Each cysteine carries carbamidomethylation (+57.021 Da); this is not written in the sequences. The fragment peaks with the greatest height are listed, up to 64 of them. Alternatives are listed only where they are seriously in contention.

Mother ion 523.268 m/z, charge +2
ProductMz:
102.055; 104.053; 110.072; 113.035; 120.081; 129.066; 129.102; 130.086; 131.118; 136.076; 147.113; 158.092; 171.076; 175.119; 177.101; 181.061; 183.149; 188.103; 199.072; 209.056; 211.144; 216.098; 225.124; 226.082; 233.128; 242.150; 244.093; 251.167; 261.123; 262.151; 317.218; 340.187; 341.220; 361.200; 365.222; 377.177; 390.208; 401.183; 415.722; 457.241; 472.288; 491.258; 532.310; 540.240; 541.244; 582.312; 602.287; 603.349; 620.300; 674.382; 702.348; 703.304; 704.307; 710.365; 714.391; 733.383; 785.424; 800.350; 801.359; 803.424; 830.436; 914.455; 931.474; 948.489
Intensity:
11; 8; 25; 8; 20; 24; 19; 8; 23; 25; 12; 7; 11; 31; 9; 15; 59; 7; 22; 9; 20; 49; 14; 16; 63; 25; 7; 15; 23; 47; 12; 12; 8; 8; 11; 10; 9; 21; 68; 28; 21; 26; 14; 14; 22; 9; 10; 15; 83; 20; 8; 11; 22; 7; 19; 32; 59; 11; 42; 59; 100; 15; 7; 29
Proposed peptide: TNPIETSGAR
ID confidence: 0.99
Monoisotopic mass: 1044.5200 Da
Matched intensity: 32%
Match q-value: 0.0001
Peak annotations: imm E 102.06; y1-NH3 158.09; y1 175.12; a2 188.10; b2-NH3 199.07; b2 216.10; int. PIE 340.19; y4 390.21; y8++ 415.72; y5 491.26; y6-H2O 602.29; y6 620.30; y7 733.38; y8 830.44

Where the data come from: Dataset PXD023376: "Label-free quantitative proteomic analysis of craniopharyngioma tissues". The sample was taken from Homo sapiens. Recorded for this sample: material: tumor tissue; clinical group: adamantinomatous craniopharyngioma. The peptides result from digestion with trypsin. Acquired on Q Exactive Plus with HCD.